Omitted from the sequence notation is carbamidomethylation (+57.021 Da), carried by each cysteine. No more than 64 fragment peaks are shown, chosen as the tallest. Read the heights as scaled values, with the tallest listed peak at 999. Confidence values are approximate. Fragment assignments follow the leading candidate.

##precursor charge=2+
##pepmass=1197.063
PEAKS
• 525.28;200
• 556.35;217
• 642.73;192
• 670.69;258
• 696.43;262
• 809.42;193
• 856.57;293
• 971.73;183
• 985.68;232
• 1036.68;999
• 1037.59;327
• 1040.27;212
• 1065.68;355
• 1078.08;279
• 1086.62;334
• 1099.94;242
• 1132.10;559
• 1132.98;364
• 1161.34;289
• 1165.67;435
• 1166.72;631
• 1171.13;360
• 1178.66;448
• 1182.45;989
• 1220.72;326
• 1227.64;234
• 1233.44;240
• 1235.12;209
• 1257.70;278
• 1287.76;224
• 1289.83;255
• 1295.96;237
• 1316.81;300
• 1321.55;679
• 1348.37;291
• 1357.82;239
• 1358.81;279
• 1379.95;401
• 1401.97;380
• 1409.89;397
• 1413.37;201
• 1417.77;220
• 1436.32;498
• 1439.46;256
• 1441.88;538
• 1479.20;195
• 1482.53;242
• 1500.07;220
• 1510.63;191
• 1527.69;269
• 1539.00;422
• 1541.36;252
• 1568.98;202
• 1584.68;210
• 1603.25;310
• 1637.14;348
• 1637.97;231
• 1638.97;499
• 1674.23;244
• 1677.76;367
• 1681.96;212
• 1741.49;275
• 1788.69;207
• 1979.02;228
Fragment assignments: 696.43 = y6, 809.42 = y7, 1036.68 = y9, 1220.72 = y11, 1132.10 = y20++, 985.68 = b8, 1086.62 = b9, 1357.82 = b12, 1584.68 = b14, 1289.83 = y12-H2O, 1227.64 = b11-NH3, 1037.59 = y9 iso1
Proposed sequence: [Carbamyl]-SYYEANDVTSAINIIDEAFSK (prob. 40%)

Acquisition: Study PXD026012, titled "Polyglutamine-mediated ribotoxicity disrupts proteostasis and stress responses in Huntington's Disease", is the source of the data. Species in the dataset: Homo sapiens and Mus musculus. Polysome or detergent-resistant aggregate proteins precipitated with methanol-chloroform, reduced, alkylated and trypsin digested in urea. Peptides were separated by nanoLC on a C18 EASY-Spray column and analysed by data-dependent MS/MS on a Q Exactive Plus or Orbitrap Elite. Enzyme used for proteolysis: trypsin. Fragments were measured at unit resolution, so match them within 0.5 m/z.